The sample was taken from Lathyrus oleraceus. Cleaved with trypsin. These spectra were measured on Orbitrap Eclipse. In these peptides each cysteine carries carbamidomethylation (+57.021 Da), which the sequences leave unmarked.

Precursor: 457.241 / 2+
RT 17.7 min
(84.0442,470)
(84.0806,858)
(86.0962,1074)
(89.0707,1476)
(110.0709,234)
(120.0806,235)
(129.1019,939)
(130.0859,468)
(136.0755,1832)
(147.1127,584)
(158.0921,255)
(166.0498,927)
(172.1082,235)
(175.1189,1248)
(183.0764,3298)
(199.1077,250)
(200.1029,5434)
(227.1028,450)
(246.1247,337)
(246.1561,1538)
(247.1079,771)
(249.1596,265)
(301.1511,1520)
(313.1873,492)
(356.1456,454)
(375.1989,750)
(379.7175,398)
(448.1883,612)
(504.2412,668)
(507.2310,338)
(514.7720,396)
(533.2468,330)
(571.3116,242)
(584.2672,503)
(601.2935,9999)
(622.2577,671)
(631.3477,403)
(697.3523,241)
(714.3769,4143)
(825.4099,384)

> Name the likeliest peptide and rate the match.
- AQLPEEAR	99%

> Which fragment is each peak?
601.2935 is y5; 200.1029 is b2; 714.3769 is y6; 183.0764 is b2-NH3; 246.1561 is y2; 301.1511 is y5++; 175.1189 is y1; 86.0962 is Imm-L/I; 375.1989 is y3; 504.2412 is y4; 584.2672 is y5-NH3; 313.1873 is b3; 84.0442 is Imm-E-H2O; 356.1456 is internal PEE; 227.1028 is internal PE; 825.4099 is y7-NH3; 158.0921 is y1-NH3; 199.1077 is internal PE-CO; 697.3523 is y6-NH3; 172.1082 is a2

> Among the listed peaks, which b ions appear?
b2 and b3.

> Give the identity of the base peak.
mz=601.2935; ion=y5; description=the last 5 residues (PEEAR), charge 1+